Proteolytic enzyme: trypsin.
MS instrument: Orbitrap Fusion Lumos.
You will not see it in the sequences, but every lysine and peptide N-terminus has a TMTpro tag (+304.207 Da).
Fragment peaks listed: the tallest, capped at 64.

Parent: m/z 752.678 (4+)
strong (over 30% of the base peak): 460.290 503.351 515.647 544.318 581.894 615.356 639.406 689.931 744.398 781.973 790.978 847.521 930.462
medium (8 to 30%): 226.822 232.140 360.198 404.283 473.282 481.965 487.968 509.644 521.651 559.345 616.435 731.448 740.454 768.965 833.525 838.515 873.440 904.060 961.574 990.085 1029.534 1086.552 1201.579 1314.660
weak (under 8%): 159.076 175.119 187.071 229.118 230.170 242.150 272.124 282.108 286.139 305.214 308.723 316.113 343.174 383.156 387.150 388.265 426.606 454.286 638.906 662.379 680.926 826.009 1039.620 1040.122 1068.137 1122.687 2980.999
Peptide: VVINKDTTTIIDGVGEEAAIQGR
Estimated probability: 99%
Modifications: only the fixed ones | Formula: C118[13C]14H225N31[15N]4O43 | Matched intensity: 80% | Bond coverage: 21 of 22 | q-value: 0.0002
Peak identities:
930.462  y9
781.973  b9-H2O 2+
790.978  b9 2+
639.406  b6 2+
847.521  b10 2+
615.356  y6
744.398  y7
503.351  b2
544.318  y5
581.894  b5 2+
689.931  b7 2+
360.198  y3
990.085  b13 2+
473.282  y4
740.454  b8 2+
1086.552  y11
1201.579  y12
838.515  b10-H2O 2+
873.440  y8
961.574  b12 2+
404.283  b1
616.435  b3
731.448  b8-H2O 2+
904.060  b11 2+
232.140  y2
1314.660  y13
1029.534  y10
286.139  internal IDG
662.379  internal NKD
187.071  internal GE
1040.122  b14 2+ 13C
343.174  y3-NH3
680.926  b7-H2O 2+
316.113  internal GEE
1039.620  b14 2+
305.214  cleaved tag
175.119  y1
272.124  internal DGV
387.150  internal GEEA
159.076  internal GE-CO
1068.137  b15 2+
242.150  internal IQ
229.118  internal ID